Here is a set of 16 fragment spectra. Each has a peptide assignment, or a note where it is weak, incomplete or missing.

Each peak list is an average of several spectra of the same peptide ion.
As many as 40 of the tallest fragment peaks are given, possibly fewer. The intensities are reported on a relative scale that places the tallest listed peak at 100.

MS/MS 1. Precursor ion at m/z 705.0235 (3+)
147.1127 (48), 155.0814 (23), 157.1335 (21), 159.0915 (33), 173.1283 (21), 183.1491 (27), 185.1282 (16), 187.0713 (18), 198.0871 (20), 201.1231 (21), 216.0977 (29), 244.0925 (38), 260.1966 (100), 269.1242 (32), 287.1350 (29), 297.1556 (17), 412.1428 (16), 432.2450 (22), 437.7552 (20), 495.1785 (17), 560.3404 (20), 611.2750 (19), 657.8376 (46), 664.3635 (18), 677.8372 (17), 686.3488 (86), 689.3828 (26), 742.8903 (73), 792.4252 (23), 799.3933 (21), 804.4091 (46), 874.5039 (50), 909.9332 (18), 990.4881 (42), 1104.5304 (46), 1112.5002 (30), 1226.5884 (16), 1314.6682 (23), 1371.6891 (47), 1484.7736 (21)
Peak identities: y1 +K at 147.1127; y2 +L at 260.1966; y4 +GD at 432.2450; y5 +K at 560.3404; y6 +E at 689.3828; y7 +D at 804.4091; y8 +W at 990.4881; y9 +N at 1104.5304; y11 +PL at 1314.6682; y11++ at 657.8376; y12 +G at 1371.6891; y12++ at 686.3488; y13 +I at 1484.7736; y13++ at 742.8903; y14++ +V at 792.4252; b2 +AN[Deamidated] at 187.0713; b3 +G at 244.0925; b9 at 799.3933; y12-NH3++ at 677.8372; b5-NH3 at 412.1428; b7-H2O at 611.2750; a3 at 216.0977; int GP at 155.0814; int TV-CO at 173.1283; int TV at 201.1231; int ANT-H2O at 269.1242; int ANT at 287.1350; imm W at 159.0915
Interpretation: AN[Deamidated]GANTVIGPLNWDEKGDLK
How sure: 0.99
Runners-up: none
PTMs: deamidation on N2
Elemental formula: C92H145N25O32
Residues whose order the peaks leave open: A1-N2, A4-T6, P10-L11, G17-D18

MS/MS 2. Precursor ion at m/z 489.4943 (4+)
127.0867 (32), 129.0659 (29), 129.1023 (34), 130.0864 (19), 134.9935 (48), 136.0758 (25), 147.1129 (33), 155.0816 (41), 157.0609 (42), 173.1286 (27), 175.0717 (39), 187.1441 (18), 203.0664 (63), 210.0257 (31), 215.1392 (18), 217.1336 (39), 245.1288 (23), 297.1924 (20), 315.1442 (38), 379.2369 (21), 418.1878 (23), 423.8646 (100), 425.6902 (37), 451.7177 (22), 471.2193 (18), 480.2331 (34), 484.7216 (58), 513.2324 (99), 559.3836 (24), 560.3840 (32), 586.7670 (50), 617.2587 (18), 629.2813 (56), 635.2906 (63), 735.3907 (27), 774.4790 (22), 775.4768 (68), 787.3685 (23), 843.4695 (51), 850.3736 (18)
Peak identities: y7 at 850.3736; y7++ at 425.6902; y4-NH3++ at 245.1288; imm Y at 136.0758
Interpretation: AKGATAYVTLEPC[Carbamidomethyl]SHHGR
How sure: 0.60
Runners-up: none

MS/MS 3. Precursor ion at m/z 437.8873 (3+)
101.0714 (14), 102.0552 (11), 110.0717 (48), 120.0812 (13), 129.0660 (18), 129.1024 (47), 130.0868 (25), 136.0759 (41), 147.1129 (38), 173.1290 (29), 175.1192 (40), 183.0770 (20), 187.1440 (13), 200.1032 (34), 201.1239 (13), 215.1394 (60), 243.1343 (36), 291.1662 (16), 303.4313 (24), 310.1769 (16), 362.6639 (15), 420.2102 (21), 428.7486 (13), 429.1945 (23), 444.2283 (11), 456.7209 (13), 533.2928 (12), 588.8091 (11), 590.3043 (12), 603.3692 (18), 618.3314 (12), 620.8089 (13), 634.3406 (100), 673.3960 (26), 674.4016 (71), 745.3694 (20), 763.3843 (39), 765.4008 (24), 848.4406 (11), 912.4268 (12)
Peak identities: y1 +R at 175.1192; y5 at 618.3314; y6 +F at 765.4008; y7++ +M[Oxidation] at 456.7209; y11++ at 620.8089; b2 +AG at 129.0660; y7-CH4SO at 848.4406; y11-CH4SO++ at 588.8091; a2 at 101.0714; imm F at 120.0812
Interpretation: AGGTIM[Oxidation]FSNNKR
How sure: 0.99
Runners-up: none
PTMs: oxidation on M6
Elemental formula: C54H90N18O18S
Residues whose order the peaks leave open: G3-I5, S8-K11

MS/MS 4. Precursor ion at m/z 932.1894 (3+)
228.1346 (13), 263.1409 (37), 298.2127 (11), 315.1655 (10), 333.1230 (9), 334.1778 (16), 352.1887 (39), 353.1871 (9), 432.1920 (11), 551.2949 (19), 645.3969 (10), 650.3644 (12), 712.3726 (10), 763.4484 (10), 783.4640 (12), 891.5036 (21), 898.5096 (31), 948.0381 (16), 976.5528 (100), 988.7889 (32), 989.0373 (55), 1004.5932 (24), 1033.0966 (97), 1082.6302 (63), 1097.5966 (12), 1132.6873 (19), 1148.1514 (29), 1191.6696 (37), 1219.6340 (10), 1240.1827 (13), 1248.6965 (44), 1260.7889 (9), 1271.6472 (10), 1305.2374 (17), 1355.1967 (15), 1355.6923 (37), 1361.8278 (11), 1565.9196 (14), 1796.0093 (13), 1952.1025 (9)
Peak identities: y5 at 551.2949; y6 +V at 650.3644; y7 +L at 763.4484; y8 +Q at 891.5036; y9 +L at 1004.5932; y10 +K at 1132.6873; y11 +K at 1260.7889; y12 +T at 1361.8278; y14 +GF at 1565.9196; y14++ at 783.4640; y16 +TE at 1796.0093; y16++ at 898.5096; y17++ +V at 948.0381; y18 +G at 1952.1025; y18++ at 976.5528; y19++ +I at 1033.0966; y20++ +V at 1082.6302; y21++ +M at 1148.1514; y22++ +S at 1191.6696; b3 +ALL at 298.2127; y23-H2O++ at 1240.1827; b7-H2O at 712.3726
Interpretation: ALLN[Deamidated]SMVIGVTEGFTKKLQLVGVGYR
How sure: 0.99
Runners-up: none
PTMs: deamidation on N4
Elemental formula: C127H212N32O36S
Residues whose order the peaks leave open: A1-L3, T11-E12, G13-F14, G22-R26

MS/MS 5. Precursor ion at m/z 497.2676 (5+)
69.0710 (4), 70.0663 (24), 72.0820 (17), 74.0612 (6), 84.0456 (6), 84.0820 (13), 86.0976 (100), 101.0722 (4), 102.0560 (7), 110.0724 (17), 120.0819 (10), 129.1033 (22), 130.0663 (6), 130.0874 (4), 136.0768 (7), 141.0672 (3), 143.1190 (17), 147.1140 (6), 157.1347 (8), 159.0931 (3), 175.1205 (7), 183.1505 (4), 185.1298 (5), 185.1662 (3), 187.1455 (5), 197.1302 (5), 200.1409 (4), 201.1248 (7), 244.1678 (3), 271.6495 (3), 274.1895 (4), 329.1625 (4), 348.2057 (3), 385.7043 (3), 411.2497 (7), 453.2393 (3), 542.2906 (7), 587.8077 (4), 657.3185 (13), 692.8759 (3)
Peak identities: y1 +K at 147.1140; y1++ at 74.0612; y10++ at 587.8077; y12++ +PI at 692.8759; y1-H2O at 129.1033; y1-NH3 at 130.0874; int AK at 200.1409; int PIH at 348.2057; imm P at 70.0663; imm V at 72.0820; imm E-H2O at 84.0456; imm K-NH3 at 84.0820; imm L/I at 86.0976; imm E at 102.0560; imm H at 110.0724; imm Y at 136.0768; imm W at 159.0931
Interpretation: ANGKDIDTIGIPIHWGYEGVAKK
How sure: 0.60
Runners-up: none

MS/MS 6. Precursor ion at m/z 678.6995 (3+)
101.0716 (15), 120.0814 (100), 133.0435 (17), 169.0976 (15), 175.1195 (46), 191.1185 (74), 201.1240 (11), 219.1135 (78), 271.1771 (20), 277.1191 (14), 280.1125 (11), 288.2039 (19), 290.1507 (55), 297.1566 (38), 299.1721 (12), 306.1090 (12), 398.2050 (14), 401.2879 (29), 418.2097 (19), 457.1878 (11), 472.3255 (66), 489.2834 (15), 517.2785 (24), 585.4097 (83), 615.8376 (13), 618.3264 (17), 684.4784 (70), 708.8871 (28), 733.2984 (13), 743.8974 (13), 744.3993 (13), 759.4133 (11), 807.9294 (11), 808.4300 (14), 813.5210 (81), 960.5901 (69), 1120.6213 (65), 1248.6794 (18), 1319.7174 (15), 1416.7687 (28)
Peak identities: y1 +R at 175.1195; y2 +I at 288.2039; y3 +L at 401.2879; y4 +A at 472.3255; y5 +L at 585.4097; y6 +V at 684.4784; y7 +E at 813.5210; y8 +F at 960.5901; y9 +C[Carbamidomethyl] at 1120.6213; y10 +Q at 1248.6794; y11 +A at 1319.7174; y12 +P at 1416.7687; y12++ at 708.8871; y13++ +T at 759.4133; b2 +AF at 219.1135; b3 +A at 290.1507; b5 +AG at 418.2097; b6 +V at 517.2785; b7 +T at 618.3264; y2-NH3 at 271.1771; y10-H2O++ at 615.8376; a2 at 191.1185; a6 at 489.2834; int PA at 169.0976; int VT at 201.1240; int FE at 277.1191; int PAQ at 297.1566; int AAGV at 299.1721; int TPAQ at 398.2050; int PAQC[Carbamidomethyl] at 457.1878; int PAQC[Carbamidomethyl]FE at 733.2984; imm Q at 101.0716; imm F at 120.0814; imm C(cam) at 133.0435
Interpretation: AFAAGVTPAQC[Carbamidomethyl]FEVLALIR
How sure: 0.99
Runners-up: none
PTMs: carbamidomethylation on C11
Elemental formula: C93H148N24O25S
Residues whose order the peaks leave open: A1-F2, A4-G5

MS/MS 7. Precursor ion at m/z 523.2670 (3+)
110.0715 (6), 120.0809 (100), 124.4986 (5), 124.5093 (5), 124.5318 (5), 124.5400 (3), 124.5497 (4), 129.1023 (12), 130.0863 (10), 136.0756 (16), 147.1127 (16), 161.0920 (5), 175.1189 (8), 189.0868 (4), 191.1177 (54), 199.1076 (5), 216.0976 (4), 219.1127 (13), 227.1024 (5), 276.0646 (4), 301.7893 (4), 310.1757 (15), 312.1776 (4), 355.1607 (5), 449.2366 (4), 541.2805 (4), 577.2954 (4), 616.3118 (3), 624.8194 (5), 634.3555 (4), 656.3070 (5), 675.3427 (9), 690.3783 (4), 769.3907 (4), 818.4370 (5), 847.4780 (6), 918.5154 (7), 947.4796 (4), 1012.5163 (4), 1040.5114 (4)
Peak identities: y1 +K at 147.1127; y2 +Y at 310.1757; y5 +PQV at 634.3555; y7 +GR at 847.4780; y8 +A at 918.5154; y11++ +SDQ at 624.8194; y12++ +T at 675.3427; b2 +AF at 219.1127; y1-H2O at 129.1023; y1-NH3 at 130.0863; y11-NH3++ at 616.3118; a2 at 191.1177; int TS-CO at 161.0920; int TS at 189.0868; imm F at 120.0809; imm Y at 136.0756
Interpretation: AFTSDQAGRPQVYK
How sure: 0.99
Runners-up: none
PTMs: none
Elemental formula: C69H106N20O22
Residues whose order the peaks leave open: A1-F2, S4-Q6, G8-R9, P10-V12

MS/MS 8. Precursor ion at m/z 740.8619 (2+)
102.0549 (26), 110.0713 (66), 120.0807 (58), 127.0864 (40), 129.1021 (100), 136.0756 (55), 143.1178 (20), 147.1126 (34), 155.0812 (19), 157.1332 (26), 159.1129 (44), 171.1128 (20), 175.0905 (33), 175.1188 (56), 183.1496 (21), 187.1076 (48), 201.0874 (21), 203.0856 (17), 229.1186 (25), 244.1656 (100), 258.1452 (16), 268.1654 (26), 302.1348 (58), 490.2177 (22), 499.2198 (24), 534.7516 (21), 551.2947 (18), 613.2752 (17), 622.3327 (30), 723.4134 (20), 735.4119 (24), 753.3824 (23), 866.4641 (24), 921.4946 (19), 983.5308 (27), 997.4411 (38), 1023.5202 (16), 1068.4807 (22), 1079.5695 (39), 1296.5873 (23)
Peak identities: y1 +K at 147.1126; y5 at 613.2752; y9 at 997.4411; y9++ at 499.2198; y12 +N[Deamidated]AL at 1296.5873; y1-H2O at 129.1021; y9-H2O++ at 490.2177; a2 at 157.1332; imm Y at 136.0756
Interpretation: AIN[Deamidated]ALAN[Deamidated]PTTN[Deamidated]SYK
How sure: 0.90
Runners-up: none
PTMs: deamidation on N3, deamidation on N7 and deamidation on N11
Elemental formula: C64H101N15O25
Residues whose order the peaks leave open: A1-I2, N3-L5, A6-T9, T10-Y13

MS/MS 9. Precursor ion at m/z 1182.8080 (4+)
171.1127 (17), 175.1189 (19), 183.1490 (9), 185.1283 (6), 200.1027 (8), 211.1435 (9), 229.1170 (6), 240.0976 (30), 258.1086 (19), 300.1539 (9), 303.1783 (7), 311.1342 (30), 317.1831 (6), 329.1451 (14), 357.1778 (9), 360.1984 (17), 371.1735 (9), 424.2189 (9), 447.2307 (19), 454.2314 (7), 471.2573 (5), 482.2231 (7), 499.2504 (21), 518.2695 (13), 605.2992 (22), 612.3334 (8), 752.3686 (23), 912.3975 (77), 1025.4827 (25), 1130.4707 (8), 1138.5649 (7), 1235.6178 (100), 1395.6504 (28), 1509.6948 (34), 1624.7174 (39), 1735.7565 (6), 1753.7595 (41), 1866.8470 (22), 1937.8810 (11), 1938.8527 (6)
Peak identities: y1 +R at 175.1189; y3 +GA at 303.1783; y4 +G at 360.1984; y5 +S at 447.2307; y6 +A at 518.2695; y7 +S at 605.2992; y8 +F at 752.3686; y9 +C[Carbamidomethyl] at 912.3975; y10 +I at 1025.4827; y11 +L at 1138.5649; y12 +P at 1235.6178; y13 +C[Carbamidomethyl] at 1395.6504; y18 at 1938.8527; int AV at 171.1127; int PL-CO at 183.1490; int AL at 185.1283; int QA at 200.1027; int PL at 211.1435; int VE at 229.1170; int EQ-H2O at 240.0976; int EQ at 258.1086; int AVE at 300.1539; int EQA-H2O at 311.1342; int EQA at 329.1451; int VEQ at 357.1778; int C[Carbamidomethyl]PL at 371.1735
Interpretation: AAAFEFAFM[Oxidation]GGSMGSVVGARFVRAVEQALEDN[Deamidated]C[Carbamidomethyl]PLIC[Carbamidomethyl]FSASGGAR
How sure: 0.40
Runners-up: AAAFEFAFMGGSM[Oxidation]GSVVGARFVRAVEQALEDN[Deamidated]C[Carbamidomethyl]PLIC[Carbamidomethyl]FSASGGAR, 0.40

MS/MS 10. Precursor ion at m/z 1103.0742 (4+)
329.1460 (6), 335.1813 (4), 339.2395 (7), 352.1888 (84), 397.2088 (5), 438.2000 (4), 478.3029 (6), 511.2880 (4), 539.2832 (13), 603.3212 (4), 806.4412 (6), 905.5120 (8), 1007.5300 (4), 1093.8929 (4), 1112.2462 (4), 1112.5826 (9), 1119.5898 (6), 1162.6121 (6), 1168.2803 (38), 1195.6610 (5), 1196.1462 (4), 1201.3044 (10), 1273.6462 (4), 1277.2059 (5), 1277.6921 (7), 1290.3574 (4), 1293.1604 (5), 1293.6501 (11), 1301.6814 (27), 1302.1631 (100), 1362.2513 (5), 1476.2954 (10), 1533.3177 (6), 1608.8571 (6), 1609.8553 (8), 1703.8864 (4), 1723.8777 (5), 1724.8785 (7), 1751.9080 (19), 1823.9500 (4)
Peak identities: y22++ at 1196.1462; y23++ +Y at 1277.6921; y30+++ at 1093.8929; b4 at 329.1460; b6 +PL at 539.2832; b9 +PAV at 806.4412; b10 +V at 905.5120; a6 at 511.2880
Interpretation: AAGEPLPAVVPAGPDN[Deamidated]PMGLYALYIGRLYAIHGTN[Deamidated]ANFGIGLR
How sure: 0.30
Runners-up: AAGEPLPAVVPAGPDN[Deamidated]PMGLYALYIGRLYAIHGTNAN[Deamidated]FGIGLR, 0.25

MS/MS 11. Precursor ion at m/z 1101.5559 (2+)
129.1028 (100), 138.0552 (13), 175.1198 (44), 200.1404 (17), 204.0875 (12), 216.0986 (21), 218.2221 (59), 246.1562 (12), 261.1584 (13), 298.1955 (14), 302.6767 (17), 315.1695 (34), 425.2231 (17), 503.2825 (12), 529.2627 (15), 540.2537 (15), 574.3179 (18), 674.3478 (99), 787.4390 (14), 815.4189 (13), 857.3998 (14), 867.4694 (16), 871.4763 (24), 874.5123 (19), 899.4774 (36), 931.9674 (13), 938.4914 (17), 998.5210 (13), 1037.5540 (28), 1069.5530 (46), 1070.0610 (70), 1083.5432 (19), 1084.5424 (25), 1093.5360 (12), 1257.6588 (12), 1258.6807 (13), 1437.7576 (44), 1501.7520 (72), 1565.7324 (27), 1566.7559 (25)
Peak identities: y1 +R at 175.1198; y2 +A at 246.1562; y14 at 1565.7324; b10 at 938.4914; y8-CH4SO at 874.5123; y12-CH4SO at 1257.6588; y14-CH4SO at 1501.7520; parent-CH4SO++ at 1069.5530; parent-CH4SO++ M+1 at 1070.0610; y12-CH4SO M+1 at 1258.6807; y14 M+1 at 1566.7559
Interpretation: AAPTPAKPM[Oxidation]GPNDYM[Oxidation]VIGLAR
How sure: 0.60
Runners-up: none

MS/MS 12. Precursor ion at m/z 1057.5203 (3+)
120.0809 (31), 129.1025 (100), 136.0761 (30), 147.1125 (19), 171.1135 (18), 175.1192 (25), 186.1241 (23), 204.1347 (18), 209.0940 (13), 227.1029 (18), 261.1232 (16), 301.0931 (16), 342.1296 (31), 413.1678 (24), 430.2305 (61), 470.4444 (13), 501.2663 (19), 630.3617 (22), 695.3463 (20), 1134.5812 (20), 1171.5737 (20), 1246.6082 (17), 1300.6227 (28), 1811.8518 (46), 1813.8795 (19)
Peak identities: y1 +K at 147.1125; y2 +G at 204.1347; y4 +PE at 430.2305; y5 +A at 501.2663; y7 +GH at 695.3463; y11 at 1171.5737; y12 +E at 1300.6227; y17 at 1811.8518; b6 at 630.3617; y1-H2O at 129.1025; y2-H2O at 186.1241; b3-H2O++ at 120.0809; int AV at 171.1135; int PE-H2O at 209.0940; int PE at 227.1029; int PY at 261.1232; int PED at 342.1296; int PEDA at 413.1678; imm Y at 136.0761
Interpretation: AGKPYLALNC[Carbamidomethyl]ASIPEDAVESELFGHAPEGK
How sure: 0.90
Runners-up: none
PTMs: carbamidomethylation on C10
Elemental formula: C140H216N36O46S
Residues whose order the peaks leave open: A1-L6, A7-I13, P14-V18, S20-F23, G24-H25, P27-E28

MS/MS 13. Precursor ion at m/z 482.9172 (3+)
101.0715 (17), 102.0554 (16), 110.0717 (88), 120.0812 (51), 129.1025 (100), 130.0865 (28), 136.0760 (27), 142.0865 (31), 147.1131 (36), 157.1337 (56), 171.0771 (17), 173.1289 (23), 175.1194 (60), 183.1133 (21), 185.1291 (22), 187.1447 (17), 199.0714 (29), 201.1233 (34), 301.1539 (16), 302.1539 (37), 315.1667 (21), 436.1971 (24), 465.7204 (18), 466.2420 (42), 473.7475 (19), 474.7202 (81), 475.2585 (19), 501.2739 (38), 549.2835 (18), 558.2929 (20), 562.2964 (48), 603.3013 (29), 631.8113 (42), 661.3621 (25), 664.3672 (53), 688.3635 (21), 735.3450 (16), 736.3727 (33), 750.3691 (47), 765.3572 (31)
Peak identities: y1 +R at 175.1194; y4 +QAT at 475.2585; y5 +S at 562.2964; y6 +V at 661.3621; y9++ +PDK at 501.2739; y10++ +N at 558.2929; y11++ +M[Oxidation] at 631.8113; y12++ +L at 688.3635; b2 +AL at 185.1291; y10-H2O++ at 549.2835; a2 at 157.1337; int QAT at 301.1539; int VSQ at 315.1667; imm Q at 101.0715
Interpretation: ALM[Oxidation]NPDKVSQATR
How sure: 0.99
Runners-up: none
PTMs: oxidation on M3
Elemental formula: C59H103N19O21S
Residues whose order the peaks leave open: P5-K7, Q10-T12

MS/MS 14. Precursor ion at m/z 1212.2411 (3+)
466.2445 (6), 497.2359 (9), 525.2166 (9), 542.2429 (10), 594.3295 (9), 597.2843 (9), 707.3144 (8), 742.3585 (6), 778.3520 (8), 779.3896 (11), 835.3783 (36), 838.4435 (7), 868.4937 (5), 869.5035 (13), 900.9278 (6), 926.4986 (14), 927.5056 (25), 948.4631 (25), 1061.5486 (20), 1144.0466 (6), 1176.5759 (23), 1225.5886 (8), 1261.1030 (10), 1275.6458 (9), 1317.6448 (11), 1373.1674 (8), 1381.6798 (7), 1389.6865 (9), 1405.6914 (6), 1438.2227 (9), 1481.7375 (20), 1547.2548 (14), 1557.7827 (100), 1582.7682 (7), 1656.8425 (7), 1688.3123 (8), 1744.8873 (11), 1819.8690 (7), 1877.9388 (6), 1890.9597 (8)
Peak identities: y6 at 707.3144; y7 +A at 778.3520; y8 +G at 835.3783; y9 +I at 948.4631; y10 +I at 1061.5486; y11 +D at 1176.5759; y12 +V at 1275.6458; y13 +N at 1389.6865; y15 +PA at 1557.7827; y15++ at 779.3896; y16 +V at 1656.8425; y18 +FS at 1890.9597; y22++ at 1144.0466; y23++ +Y at 1225.5886; y24++ +A at 1261.1030; y25++ +L at 1317.6448; y26++ +Q at 1381.6798; y27++ +L at 1438.2227; y28++ +S at 1481.7375; y29++ +M at 1547.2548; y30++ +A at 1582.7682; y32++ +PN at 1688.3123; b6 at 542.2429; y26-NH3++ at 1373.1674; b6-NH3 at 525.2166; int PANVD at 497.2359
Interpretation: AGMPNAMSLQLAYSGDHFSVPANVDIIGAMNTADR
How sure: 0.99
Runners-up: none
PTMs: none
Elemental formula: C155H244N44O51S3
Residues whose order the peaks leave open: A1-M3, P4-N5, S14-H17, F18-S19, P21-A22, M30-R35

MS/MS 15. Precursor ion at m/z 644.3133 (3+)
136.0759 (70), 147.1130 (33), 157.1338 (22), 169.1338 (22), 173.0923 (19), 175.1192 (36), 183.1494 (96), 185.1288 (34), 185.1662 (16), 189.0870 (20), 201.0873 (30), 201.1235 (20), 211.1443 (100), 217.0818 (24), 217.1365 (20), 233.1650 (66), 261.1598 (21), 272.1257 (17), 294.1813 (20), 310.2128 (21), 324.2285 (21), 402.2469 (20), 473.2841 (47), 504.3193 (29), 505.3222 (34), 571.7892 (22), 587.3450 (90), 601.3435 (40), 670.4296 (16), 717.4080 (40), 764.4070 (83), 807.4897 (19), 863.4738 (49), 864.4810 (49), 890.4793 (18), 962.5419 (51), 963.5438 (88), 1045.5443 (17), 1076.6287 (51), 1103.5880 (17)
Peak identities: y1 +R at 175.1192; y3 +IN at 402.2469; y4 +A at 473.2841; y5 +Q at 601.3435; y6 +Y at 764.4070; y7 +V at 863.4738; b2 +AE at 201.0873; b3 +A at 272.1257; a2 at 173.0923; imm Y at 136.0759; y7 M+1 at 864.4810
Interpretation: AEAANGN[Deamidated]GPVDAVYQAINR
How sure: 0.45
Runners-up: AEAAN[Deamidated]GNGPVDAVYQAINR, 0.45

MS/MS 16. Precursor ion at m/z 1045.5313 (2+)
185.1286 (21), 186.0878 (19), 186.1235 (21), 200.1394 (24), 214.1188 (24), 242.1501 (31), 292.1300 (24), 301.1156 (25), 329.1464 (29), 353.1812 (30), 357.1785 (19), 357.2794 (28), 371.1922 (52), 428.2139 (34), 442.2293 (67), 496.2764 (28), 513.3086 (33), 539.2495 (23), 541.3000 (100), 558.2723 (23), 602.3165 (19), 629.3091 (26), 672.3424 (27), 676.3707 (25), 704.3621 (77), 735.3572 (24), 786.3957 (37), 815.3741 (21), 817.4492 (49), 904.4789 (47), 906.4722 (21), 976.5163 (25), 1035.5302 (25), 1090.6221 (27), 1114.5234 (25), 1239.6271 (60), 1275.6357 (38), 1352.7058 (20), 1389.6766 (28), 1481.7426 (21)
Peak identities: b3 +AGI at 242.1501; b4 +E at 371.1922; b5 +A at 442.2293; b6 +V at 541.3000; b7 +Y at 704.3621; b8 +L at 817.4492; b9 +S at 904.4789; b12 +GWQ at 1275.6357; b4-H2O at 353.1812; a6 at 513.3086; a7 at 676.3707; int DAN at 301.1156; int AADA at 329.1464; int VAAD at 357.1785
Interpretation: AGIEAVYLSGWQVAADANLAA
How sure: 0.90
Runners-up: none
PTMs: none
Elemental formula: C94H144N24O30
Residues whose order the peaks leave open: A1-I3, G10-Q12, V13-A21

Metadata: Organism of origin: Escherichia coli. For these spectra the fragmentation method was HCD.